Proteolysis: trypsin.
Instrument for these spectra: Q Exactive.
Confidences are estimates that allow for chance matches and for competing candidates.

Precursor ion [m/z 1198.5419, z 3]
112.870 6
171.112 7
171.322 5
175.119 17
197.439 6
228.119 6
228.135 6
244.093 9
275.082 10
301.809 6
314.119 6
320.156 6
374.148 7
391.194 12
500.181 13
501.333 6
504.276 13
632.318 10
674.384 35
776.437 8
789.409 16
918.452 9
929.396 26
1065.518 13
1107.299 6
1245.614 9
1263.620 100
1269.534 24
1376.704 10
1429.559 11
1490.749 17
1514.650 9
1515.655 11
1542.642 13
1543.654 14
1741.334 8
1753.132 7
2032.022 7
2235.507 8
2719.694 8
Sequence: C[+39.9949]LGGEWSRPQDC[+57.0215]ISTNC[+57.0215]VNLPTFEDAVLTDR
Posterior probability: 0.70
Measured neutral mass: 3592.604 Da
Annotated peaks: int(LG) (171.11), y1 (175.12), int(NL) (228.14), int(QD) (244.09), int(NC[+57.0215]) (275.08), b3 (314.12), int(NC[+57.0215]V) (374.15), y3 (391.19), b5 (500.18), y4 (504.28), y11^2 (632.32), y6 (674.38), y7 (789.41), y8 (918.45), b8 (929.40), y9 (1065.52), y11-H2O (1245.61), y11 (1263.62), b11 (1269.53), y12 (1376.70), b12 (1429.56), y13 (1490.75), a13 (1514.65), a13 M+1 (1515.66), b13 (1542.64), b13 M+1 (1543.65)